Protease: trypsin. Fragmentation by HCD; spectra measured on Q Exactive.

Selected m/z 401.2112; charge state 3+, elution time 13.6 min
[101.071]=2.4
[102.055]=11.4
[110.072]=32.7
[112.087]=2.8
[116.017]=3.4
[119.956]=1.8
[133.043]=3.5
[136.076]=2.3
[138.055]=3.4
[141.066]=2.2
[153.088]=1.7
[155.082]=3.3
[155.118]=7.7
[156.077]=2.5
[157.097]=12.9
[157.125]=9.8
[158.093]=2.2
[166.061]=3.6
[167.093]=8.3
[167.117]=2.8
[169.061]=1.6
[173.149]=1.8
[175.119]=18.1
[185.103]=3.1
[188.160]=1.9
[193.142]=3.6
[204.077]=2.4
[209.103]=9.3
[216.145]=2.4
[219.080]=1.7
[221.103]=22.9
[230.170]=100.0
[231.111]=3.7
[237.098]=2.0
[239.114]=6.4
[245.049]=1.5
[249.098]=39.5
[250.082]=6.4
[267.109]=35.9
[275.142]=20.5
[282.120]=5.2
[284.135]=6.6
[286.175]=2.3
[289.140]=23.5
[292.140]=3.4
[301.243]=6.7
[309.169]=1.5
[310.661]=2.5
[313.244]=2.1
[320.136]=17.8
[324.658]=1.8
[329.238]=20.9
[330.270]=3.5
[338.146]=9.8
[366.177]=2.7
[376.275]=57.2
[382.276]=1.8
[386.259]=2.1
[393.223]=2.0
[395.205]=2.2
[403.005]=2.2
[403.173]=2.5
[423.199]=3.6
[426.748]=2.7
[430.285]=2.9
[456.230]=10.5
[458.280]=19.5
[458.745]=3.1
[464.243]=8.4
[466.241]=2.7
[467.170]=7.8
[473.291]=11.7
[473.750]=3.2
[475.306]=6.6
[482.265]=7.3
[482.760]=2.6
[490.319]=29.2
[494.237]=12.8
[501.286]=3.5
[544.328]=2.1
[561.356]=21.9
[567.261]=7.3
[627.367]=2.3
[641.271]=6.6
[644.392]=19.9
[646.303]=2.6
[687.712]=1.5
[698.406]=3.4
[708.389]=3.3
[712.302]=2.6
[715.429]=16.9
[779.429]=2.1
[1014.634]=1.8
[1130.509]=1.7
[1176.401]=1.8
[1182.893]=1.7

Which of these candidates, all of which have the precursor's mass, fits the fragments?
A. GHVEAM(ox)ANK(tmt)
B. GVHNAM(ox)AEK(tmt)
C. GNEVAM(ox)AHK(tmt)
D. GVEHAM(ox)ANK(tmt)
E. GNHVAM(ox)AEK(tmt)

Answer: D
Match counts for b and y ions: 9 for A, 2 for B, 1 for C, 11 for D and 1 for E.

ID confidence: high
Fragment matches:
m/z 102.055: imm E
m/z 110.072: imm H
m/z 157.097: b2
m/z 230.170: intact tag
m/z 320.136: int(EHA-H2O)
m/z 338.146: int(EHA)
m/z 366.177: int(VEH)
m/z 376.275: y1
m/z 395.205: p-H2O^3
m/z 423.199: b4
m/z 426.748: y6-CH4SO^2
m/z 458.745: y6^2
m/z 466.241: a5
m/z 473.291: y2-NH3
m/z 490.319: y2
m/z 494.237: b5
m/z 544.328: y3-NH3
m/z 561.356: y3
m/z 641.271: b6
m/z 644.392: y4-CH4SO
m/z 708.389: y4
m/z 712.302: b7
m/z 715.429: y5-CH4SO
m/z 779.429: y5